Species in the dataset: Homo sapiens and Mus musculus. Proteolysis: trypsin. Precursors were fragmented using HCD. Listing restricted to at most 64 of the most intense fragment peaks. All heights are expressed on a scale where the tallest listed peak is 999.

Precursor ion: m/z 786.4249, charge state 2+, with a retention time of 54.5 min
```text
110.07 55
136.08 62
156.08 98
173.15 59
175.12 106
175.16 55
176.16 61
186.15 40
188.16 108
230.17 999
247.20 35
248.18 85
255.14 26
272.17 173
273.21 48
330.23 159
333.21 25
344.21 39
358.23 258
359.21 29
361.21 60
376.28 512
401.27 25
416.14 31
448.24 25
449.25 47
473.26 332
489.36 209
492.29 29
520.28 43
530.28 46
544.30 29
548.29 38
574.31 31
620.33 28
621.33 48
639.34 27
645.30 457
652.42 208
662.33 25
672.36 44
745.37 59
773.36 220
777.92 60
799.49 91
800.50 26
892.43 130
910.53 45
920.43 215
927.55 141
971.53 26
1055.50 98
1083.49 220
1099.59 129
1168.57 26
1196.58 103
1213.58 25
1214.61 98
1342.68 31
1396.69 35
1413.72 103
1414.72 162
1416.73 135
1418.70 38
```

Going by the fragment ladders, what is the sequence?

The precursor m/z of 786.4249 at charge 2+ translates to a neutral mass of 1570.835 Da.

y series | from C-terminus | start H2O + H+ (19.018):
y1 376.28: +357.26 = K(+229.16)
y2 489.36: +113.08 = L/I
y3 652.42: +163.06 = Y
y4 799.49: +147.07 = F
y5 927.55: +128.06 = Q
y7 1099.59: +172.04 = perhaps D + G (order unknown)
From the final y ion to the full peptide (MH+): 472.25 = perhaps D + Q, or E + N, or G + W, after taking off the terminal +229.16 (order unknown)

b ladder, read from the N-terminal end, beginning with a proton (1.007):
b1 358.23: +357.22 = Q with the terminal +229.16
b2 473.26: +115.03 = D
b3 530.28: +57.02 = G
b4 645.30: +115.02 = D
b5 773.36: +128.06 = Q
b6 920.43: +147.07 = F
b7 1083.49: +163.06 = Y
b8 1196.58: +113.09 = L/I
From the last b ion up to MH+ less water: 357.25 = K(+229.16)

The matching peptide is [TMT6plex]-QDGDQFYIK[TMT6plex]; 1570.840 Da is its calculated mass. Note that the steps do not separate L from I.

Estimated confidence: 99%
What each peak is: 136.08 immonium Y | 230.17 tag ion | 330.23 a1+ | 358.23 b1+ | 376.28 y1+ | 416.14 internal DGDQ | 473.26 b2+ | 489.36 y2+ | 530.28 b3+ | 645.30 b4+ | 652.42 y3+ | 745.37 a5+ | 773.36 b5+ | 777.92 parent-NH3++ | 799.49 y4+ | 892.43 a6+ | 910.53 y5-NH3+ | 920.43 b6+ | 927.55 y5+ | 1055.50 a7+ | 1083.49 b7+ | 1099.59 y7+ | 1196.58 b8+